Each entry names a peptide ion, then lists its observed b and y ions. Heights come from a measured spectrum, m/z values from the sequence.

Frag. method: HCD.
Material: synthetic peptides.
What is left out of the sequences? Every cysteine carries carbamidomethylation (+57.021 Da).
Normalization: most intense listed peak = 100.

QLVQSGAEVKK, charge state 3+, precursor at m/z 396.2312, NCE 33
147.1128 43 y1
242.1499 30 b2
275.2078 31 y2
316.1923 10 y6 2+
341.2183 11 b3
359.7083 13 y7 2+
374.2762 22 y3
423.7376 12 y8 2+
473.2718 22 y9 2+
503.3188 19 y4
556.3090 26 b5
631.3774 31 y6
718.4094 100 y7
846.4680 30 y8

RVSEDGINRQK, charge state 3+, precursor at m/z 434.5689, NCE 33
147.1128 60 y1
358.2141 23 y6 2+
472.2514 28 b4
545.3154 100 y4
587.2784 83 b5
644.2998 91 b6
715.4210 32 y6

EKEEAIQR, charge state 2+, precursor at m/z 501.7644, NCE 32
175.1190 17 y1
258.1448 5 b2
303.1775 20 y2
387.1874 6 b3
416.2616 18 y3
437.2431 29 y7 2+
487.2987 35 y4
616.3413 51 y5
745.3839 100 y6

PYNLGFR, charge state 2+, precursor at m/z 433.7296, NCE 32
175.1190 13 y1
261.1234 16 b2
322.1874 3 y2
375.1663 14 b3
379.2088 21 y3
492.2929 21 y4
606.3358 100 y5
769.3992 99 y6

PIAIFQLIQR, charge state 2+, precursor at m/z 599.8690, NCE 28
175.1190 6 y1
211.1441 48 b2
282.1812 61 b3
303.1775 9 y2
395.2653 24 b4
402.7400 2 y6 2+
416.2616 10 y3
459.2820 1 y7 2+
494.8005 2 y8 2+
529.3456 12 y4
542.3337 6 b5
551.3426 2 y9 2+
657.4042 22 y5
670.3923 5 b6
783.4763 6 b7
804.4727 69 y6
896.5604 2 b8
917.5567 32 y7
988.5938 100 y8
1024.6190 2 b9
1101.6779 11 y9

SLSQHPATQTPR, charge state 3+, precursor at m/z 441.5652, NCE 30
175.1190 4 y1
201.1234 13 b2
272.1717 4 y2
373.2194 4 y3
385.7114 13 y7 2+
454.2408 30 y8 2+
501.2780 5 y4
553.2729 6 b5
561.7861 44 y10 2+
602.3256 10 y5
618.3282 3 y11 2+
673.3628 8 y6
770.4155 100 y7
907.4744 12 y8

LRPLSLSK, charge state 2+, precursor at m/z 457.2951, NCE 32
147.1128 73 y1
234.1448 100 y2
240.6683 1 b4 2+
270.1924 40 b2
284.1843 8 b5 2+
322.7025 5 y6 2+
340.7263 4 b6 2+
347.2289 10 y3
367.2452 1 b3
384.2423 6 b7 2+
400.7531 4 y7 2+
434.2609 13 y4
480.3293 18 b4
547.3450 2 y5
567.3613 88 b5
644.3978 40 y6
680.4454 88 b6
767.4774 52 b7

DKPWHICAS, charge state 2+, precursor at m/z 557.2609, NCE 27
106.0499 7 y1
177.0870 6 y2
244.1292 29 b2
332.6637 2 b5 2+
337.1176 18 y3
341.1819 1 b3
389.2057 2 b6 2+
435.7000 12 y7 2+
450.2017 5 y4
469.2211 25 b7 2+
499.7475 20 y8 2+
504.7396 35 b8 2+
527.2612 2 b4
587.2606 13 y5
664.3202 11 b5
773.3399 5 y6
777.4042 12 b6
870.3927 100 y7
937.4349 4 b7
1008.4720 2 b8

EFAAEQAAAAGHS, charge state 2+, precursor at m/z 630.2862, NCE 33
243.1088 66 y2
257.1244 3 y6 2+
277.1183 100 b2
292.6430 1 y7 2+
300.1302 73 y3
348.1554 63 b3
356.6723 4 y8 2+
371.1674 85 y4
419.1925 17 b4
421.1936 3 y9 2+
442.2045 83 y5
456.7121 1 y10 2+
492.2307 1 y11 2+
513.2416 87 y6
548.2351 7 b5
565.7649 1 y12 2+
584.2787 95 y7
676.2937 4 b6
712.3373 47 y8
747.3308 3 b7
818.3679 1 b8
841.3799 57 y9
912.4170 51 y10
983.4541 47 y11

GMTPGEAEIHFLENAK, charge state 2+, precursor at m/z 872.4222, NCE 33
147.1128 9 y1
189.0692 25 b2
218.1499 8 y2
290.1169 14 b3
332.1928 12 y3
461.2354 10 y4
486.2691 1 y8 2+
550.7904 1 y9 2+
573.2337 1 b6
574.3195 14 y5
586.3090 4 y10 2+
642.3081 1 b12 2+
644.2708 1 b7
650.8303 4 y11 2+
679.3409 10 y12 2+
721.3879 21 y6
727.8674 100 y13 2+
773.3134 1 b8
778.3912 17 y14 2+
858.4468 37 y7
886.3975 1 b9
971.5309 17 y8
1023.4564 2 b10
1100.5735 11 y9
1170.5248 2 b11
1171.6106 17 y10
1283.6089 2 b12
1300.6532 4 y11
1357.6747 11 y12
1412.6515 1 b13
1454.7274 30 y13
1526.6945 1 b14
1555.7751 1 y14

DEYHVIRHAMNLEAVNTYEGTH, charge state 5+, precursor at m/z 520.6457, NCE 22
156.0768 27 y1
245.0768 11 b2
303.6295 20 y5 2+
314.1459 38 y3
354.1534 7 y6 2+
411.1748 5 y7 2+
443.1885 100 y4
456.2155 17 b11 3+
536.9244 33 b13 3+
560.6035 43 b14 3+
561.2780 33 b9 2+
606.2518 36 y5
631.6406 23 b16 3+
665.3231 36 b17 3+
683.8197 37 b11 2+
707.2995 13 y6
740.3617 21 b12 2+
804.8830 38 b13 2+
821.3424 7 y7
840.4016 77 b14 2+
889.9358 31 b15 2+
946.9572 17 b16 2+